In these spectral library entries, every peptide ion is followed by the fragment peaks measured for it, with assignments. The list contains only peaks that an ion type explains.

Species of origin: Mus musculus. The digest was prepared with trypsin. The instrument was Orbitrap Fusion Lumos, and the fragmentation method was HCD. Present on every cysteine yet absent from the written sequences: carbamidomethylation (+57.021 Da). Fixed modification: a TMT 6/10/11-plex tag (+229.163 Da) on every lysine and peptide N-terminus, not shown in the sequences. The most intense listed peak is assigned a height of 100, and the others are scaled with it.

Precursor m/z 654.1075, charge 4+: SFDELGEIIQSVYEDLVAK
120.081 16 imm(F)
136.076 17 imm(Y)
230.170 21 cleaved tag
376.276 69 y1
408.140 12 YED internal
447.313 100 y2
546.382 39 y3
579.298 24 b3
708.341 45 b4
774.494 12 y5
821.425 31 b5
878.446 29 b6
979.493 13 a7
1007.489 92 b7
1120.572 44 b8
1233.654 15 b9
Probability correct: 99%

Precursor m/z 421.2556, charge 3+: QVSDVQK
187.108 4 VS internal
203.066 2 SD internal
230.170 46 cleaved tag
244.157 6 y2-NH3++
330.234 12 a1
358.229 57 b1
359.249 2 y1-NH3
376.276 65 y1
429.302 6 a2
457.297 23 b2
486.324 6 y2-H2O
487.308 31 y2-NH3
504.334 40 y2
516.334 2 a3
526.319 5 b3-H2O
544.329 12 b3
603.403 3 y3
641.345 6 b4-H2O
642.330 2 b4-NH3
659.356 100 b4
718.429 1 y4
730.429 1 a5
758.425 2 b5
Probability correct: 99%

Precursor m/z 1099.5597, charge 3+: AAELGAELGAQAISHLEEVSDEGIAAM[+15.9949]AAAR
175.119 21 y1
230.170 30 cleaved tag
301.207 16 b1
317.193 9 y3
372.245 14 b2
388.230 9 y4
501.287 31 b3
614.371 20 b4
671.393 29 b5
742.429 39 b6
783.447 23 y9-CH4SO
871.472 100 b7
912.490 38 y10-CH4SO
984.556 41 b8
1010.532 11 b18++
1011.034 21 b18++ isotope
1027.517 13 y11-CH4SO
1041.577 28 b9
1112.614 38 b10
1114.547 34 y12-CH4SO
1178.547 12 y12
1213.616 23 y13-CH4SO
1214.620 25 y13-CH4SO isotope
1240.672 30 b11
1311.709 21 b12
1312.713 27 b12 isotope
1342.661 30 y14-CH4SO
1424.794 24 b13
1471.703 42 y15-CH4SO
1472.704 55 y15-CH4SO isotope
1493.816 10 b14-H2O
1494.819 14 b14-H2O isotope
1511.827 13 b14
1512.830 21 b14 isotope
1535.701 12 y15
1584.786 30 y16-CH4SO
1585.788 37 y16-CH4SO isotope
1808.879 10 y18-CH4SO
Probability correct: 99%

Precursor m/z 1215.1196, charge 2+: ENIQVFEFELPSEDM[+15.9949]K
120.081 4 imm(F)
228.134 4 NI internal
230.170 65 cleaved tag
277.118 8 FE internal
331.218 15 a1
359.213 29 b1
376.276 22 y1
445.261 14 a2
459.313 62 y2-CH4SO
473.256 60 b2
523.312 12 y2
558.345 43 a3
574.340 17 y3-CH4SO
586.340 43 b3
686.404 19 a4
703.383 6 y4-CH4SO
714.399 100 b4
785.472 12 a5
790.414 4 y5-CH4SO
796.443 4 b5-NH3
813.467 51 b5
887.467 78 y6-CH4SO
932.539 7 a6
951.466 9 y6
960.535 26 b6
1000.552 19 y7-CH4SO
1001.554 19 y7-CH4SO isotope
1061.581 4 a7
1089.578 27 b7
1090.581 35 b7 isotope
1129.593 6 y8-CH4SO
1236.645 12 b8
1237.650 15 b8 isotope
1276.665 7 y9-CH4SO
1337.696 4 a9
1338.695 6 a9 isotope
1365.689 19 b9
1478.770 7 b10
1479.777 13 b10 isotope
1480.778 14 b10 2nd isotope
1552.774 7 y11-CH4SO
Probability correct: 99%